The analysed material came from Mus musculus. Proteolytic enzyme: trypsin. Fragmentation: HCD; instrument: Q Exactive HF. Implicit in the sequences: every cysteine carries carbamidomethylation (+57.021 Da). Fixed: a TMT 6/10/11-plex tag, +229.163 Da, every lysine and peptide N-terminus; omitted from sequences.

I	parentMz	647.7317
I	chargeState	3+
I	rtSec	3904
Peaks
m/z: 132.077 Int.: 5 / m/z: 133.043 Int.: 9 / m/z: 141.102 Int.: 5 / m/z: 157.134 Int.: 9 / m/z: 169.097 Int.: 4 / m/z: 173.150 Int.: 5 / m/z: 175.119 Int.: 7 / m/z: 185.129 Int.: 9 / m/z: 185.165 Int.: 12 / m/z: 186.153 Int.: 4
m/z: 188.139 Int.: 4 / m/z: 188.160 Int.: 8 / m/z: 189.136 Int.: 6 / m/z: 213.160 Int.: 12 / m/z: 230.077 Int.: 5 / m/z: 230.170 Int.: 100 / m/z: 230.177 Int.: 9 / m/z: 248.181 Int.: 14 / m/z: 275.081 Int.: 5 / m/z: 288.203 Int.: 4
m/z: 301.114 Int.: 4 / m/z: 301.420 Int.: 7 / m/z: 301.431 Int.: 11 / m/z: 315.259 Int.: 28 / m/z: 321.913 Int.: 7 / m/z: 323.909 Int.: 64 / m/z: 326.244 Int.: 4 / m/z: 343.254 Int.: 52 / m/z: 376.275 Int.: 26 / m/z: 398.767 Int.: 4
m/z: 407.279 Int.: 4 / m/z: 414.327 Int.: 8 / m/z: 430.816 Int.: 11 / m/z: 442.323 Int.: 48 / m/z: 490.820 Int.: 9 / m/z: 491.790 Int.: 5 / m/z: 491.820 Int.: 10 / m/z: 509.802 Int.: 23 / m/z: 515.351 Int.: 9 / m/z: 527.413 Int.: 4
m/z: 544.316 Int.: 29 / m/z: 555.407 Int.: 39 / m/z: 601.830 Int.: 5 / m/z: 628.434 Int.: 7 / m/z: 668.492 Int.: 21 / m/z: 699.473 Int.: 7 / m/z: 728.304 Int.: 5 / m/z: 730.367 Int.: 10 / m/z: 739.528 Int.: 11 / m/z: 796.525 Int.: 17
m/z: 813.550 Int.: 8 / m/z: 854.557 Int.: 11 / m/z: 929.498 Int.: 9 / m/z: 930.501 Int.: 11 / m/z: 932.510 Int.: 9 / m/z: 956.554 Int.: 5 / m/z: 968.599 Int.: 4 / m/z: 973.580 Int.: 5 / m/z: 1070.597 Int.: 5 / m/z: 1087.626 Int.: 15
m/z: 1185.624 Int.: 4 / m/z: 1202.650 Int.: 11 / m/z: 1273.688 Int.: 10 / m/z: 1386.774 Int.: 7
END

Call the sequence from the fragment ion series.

Taking the precursor at m/z 647.7317 with its charge of 3+, we get a neutral mass of 1940.173 Da.

y series (read from the C-terminus; start 19.018, water plus a proton):
y1 376.275: +357.257 = K(+229.16)
y? 813.550: +437.275 = a gap that this step does not resolve
y? 973.580: +160.030 = C(+57.02)
y? 1087.626: +114.046 = N
y? 1202.650: +115.024 = perhaps D
y? 1273.688: +71.038 = A
y? 1386.774: +113.086 = L/I
Beyond the last y ion, up to the whole peptide (MH+): 554.41 = a gap that this step does not resolve

Reading from the N-terminal end, the b series starts at a proton (1.007):
b1 343.254: +342.247 = L/I with the terminal +229.16
b2 442.323: +99.069 = V
b3 555.407: +113.084 = L/I
b4 668.492: +113.085 = L/I
b5 739.528: +71.036 = A
b6 854.557: +115.029 = perhaps D
b7 968.599: +114.042 = N

That gives LVLLA(115.029 Da)NC(437.275 Da)K; these steps do not settle the rest. Leu and Ile weigh the same, so both are written L.

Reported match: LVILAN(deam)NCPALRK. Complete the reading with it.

N(deam) weighs 115.027, for the gap of 115.029.
PALR weighs 437.275, for the gap of 437.275.
The peptide's calculated mass is 1940.165 Da.

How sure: 0.99
Annotation: 376.275 (y1); 813.550 (y5); 407.279 (y5++); 973.580 (y6); 1087.626 (y7); 544.316 (y7++); 1202.650 (y8); 601.830 (y8++); 1273.688 (y9); 1386.774 (y10); 343.254 (b1); 442.323 (b2); 555.407 (b3); 668.492 (b4); 739.528 (b5); 854.557 (b6); 968.599 (b7); 515.351 (y2-NH3); 628.434 (y3-NH3); 699.473 (y4-NH3); 796.525 (y5-NH3); 398.767 (y5-NH3++); 956.554 (y6-NH3); 1070.597 (y7-NH3); 1185.624 (y8-NH3); 315.259 (a1); 414.327 (a2); 527.413 (a3); 141.102 (int(PA-CO)); 157.134 (int(LA-CO)); 169.097 (int(PA)); 185.129 (int(LA)); 185.165 (int(VI-CO)); 213.160 (int(VI)); 230.077 (int(N(deam)N)); 275.081 (int(NC)); 301.114 (int(AN(deam)N)); 326.244 (int(VIL)); 133.043 (immonium C(cam)); 230.170 (cleaved tag)